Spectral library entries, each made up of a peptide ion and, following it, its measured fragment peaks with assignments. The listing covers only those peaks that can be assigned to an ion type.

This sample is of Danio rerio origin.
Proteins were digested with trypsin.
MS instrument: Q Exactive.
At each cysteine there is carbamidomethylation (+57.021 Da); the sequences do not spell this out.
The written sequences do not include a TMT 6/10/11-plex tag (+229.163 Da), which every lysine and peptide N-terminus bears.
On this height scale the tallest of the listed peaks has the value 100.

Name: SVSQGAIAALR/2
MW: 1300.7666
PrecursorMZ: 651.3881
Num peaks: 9
175.119 59 y1
230.171 100 intact tag
317.203 37 b1
688.384 34 b5
759.420 72 b6
872.507 17 b7
886.516 16 y9
943.544 12 b8
985.586 15 y10
Estimated confidence: confident